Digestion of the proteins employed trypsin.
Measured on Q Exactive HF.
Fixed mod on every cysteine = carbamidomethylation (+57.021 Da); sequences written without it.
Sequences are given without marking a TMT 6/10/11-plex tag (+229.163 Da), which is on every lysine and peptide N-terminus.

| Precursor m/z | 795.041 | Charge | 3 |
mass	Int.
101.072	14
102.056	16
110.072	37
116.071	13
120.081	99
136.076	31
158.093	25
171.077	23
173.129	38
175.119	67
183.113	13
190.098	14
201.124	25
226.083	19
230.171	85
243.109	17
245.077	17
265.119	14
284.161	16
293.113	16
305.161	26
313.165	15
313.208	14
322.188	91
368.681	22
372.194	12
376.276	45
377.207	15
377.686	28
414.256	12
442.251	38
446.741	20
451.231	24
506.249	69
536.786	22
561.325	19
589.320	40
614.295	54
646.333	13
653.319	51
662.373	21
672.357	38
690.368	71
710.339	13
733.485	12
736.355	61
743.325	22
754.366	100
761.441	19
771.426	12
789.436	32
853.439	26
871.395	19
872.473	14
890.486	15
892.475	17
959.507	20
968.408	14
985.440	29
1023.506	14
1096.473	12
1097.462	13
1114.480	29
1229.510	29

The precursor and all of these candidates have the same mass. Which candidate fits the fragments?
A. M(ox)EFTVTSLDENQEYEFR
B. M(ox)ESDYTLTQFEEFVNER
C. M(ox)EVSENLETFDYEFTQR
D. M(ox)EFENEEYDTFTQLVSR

A fits best. Matched b and y ions: 13 for A, 3 for B, 3 for C and 4 for D.

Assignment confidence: 99%
Fragment matches: 101.072 -> immonium Q | 102.056 -> immonium E | 120.081 -> immonium F | 136.076 -> immonium Y | 158.093 -> y1-NH3+ | 173.129 -> internal TV-CO | 175.119 -> y1+ | 183.113 -> internal TV-H2O | 201.124 -> internal TV | 230.171 -> whole tag | 243.109 -> internal NQ | 245.077 -> internal DE | 265.119 -> internal EY-CO | 293.113 -> internal EY | 305.161 -> y2-NH3+ | 322.188 -> y2+ | 377.207 -> b1+ | 442.251 -> b2-CH4SO+ | 451.231 -> y3+ | 506.249 -> b2+ | 589.320 -> b3-CH4SO+ | 614.295 -> y4+ | 653.319 -> b3+ | 690.368 -> b4-CH4SO+ | 736.355 -> b4-H2O+ | 754.366 -> b4+ | 789.436 -> b5-CH4SO+ | 853.439 -> b5+ | 871.395 -> y6+ | 890.486 -> b6-CH4SO+ | 968.408 -> y7-NH3+ | 985.440 -> y7+ | 1023.506 -> b7-H2O+ | 1096.473 -> y8-H2O+ | 1097.462 -> y8-NH3+ | 1114.480 -> y8+ | 1229.510 -> y9+